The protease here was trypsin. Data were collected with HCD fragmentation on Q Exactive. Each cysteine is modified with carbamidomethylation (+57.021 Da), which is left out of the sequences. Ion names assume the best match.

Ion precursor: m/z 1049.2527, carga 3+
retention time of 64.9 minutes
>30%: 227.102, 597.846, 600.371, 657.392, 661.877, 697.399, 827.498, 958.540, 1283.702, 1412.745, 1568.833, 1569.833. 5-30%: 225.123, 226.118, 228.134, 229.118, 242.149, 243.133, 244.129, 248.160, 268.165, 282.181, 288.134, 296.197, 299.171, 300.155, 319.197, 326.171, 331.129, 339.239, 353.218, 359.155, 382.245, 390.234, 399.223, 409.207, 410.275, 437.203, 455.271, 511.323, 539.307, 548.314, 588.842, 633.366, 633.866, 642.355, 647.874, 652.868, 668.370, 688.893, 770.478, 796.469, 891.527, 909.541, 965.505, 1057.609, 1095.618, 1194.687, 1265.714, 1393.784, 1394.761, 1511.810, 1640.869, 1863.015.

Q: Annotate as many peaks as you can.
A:
mz,ion
1283.702,y13
657.392,y7
661.877,b13(2+)
597.846,b11(2+)
1412.745,y14
827.498,y9
600.371,y6
697.399,b14(2+)
958.540,y10
1569.833,y16 13C
1568.833,y16
227.102,internal EP
539.307,b10-H2O(2+)
326.171,internal VEP
633.866,b12(2+) 13C
548.314,b10(2+)
909.541,b9
633.366,b12(2+)
1095.618,b10
282.181,internal PLA
228.134,internal VAG
390.234,y4
319.197,y3
588.842,b11-H2O(2+)
1511.810,y15
248.160,y2
891.527,b9-H2O
1265.714,b12
353.218,internal PIAA
1194.687,b11
642.355,y13(2+)
288.134,internal TW
242.149,internal GAL
652.868,b13-H2O(2+)
1057.609,y11
1393.784,b14
229.118,internal VE
300.155,b3
399.223,b4
410.275,internal KPLA
770.478,y8
268.165,internal LGP
382.245,internal GVKP
225.123,b2-H2O
226.118,internal AAT-H2O
455.271,b9(2+)
243.133,b2
299.171,internal VAGA
339.239,internal KPL
244.129,internal AAT

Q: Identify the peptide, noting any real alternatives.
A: ELGVKPLATWVAGALAGVEPEVMGLGPIAATK - near certain, 99%